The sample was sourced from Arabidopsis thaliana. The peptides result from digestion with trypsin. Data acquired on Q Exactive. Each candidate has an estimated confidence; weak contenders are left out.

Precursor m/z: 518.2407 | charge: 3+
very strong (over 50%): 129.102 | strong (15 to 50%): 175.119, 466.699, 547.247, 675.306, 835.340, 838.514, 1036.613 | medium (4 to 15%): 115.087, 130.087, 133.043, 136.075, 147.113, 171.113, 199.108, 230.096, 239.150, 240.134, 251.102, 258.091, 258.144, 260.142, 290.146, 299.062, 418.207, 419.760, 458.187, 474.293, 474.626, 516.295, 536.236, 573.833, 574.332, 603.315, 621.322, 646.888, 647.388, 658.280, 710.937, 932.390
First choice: LKDYTPC(+57.02)QEQDR
Match probability: 98%
Molecular formula: C64H101N19O24S
Calculated mass: 1551.6988 Da
Intensity explained: 38%
Backbone bonds with an ion: 7 of 11
From protein: Probable methyltransferase PMT14 (At4g18030, Q94EJ6)
Measured neutral mass: 1551.700 Da
Annotation:
133.043: immonium C(cam)
136.075: immonium Y
175.119: y1
290.146: y2
418.207: y3
458.187: y7-17(2+)
466.699: y7(2+)
547.247: y4
603.315: b5-18
621.322: b5
658.280: y5-17
675.306: y5
835.340: y6
932.390: y7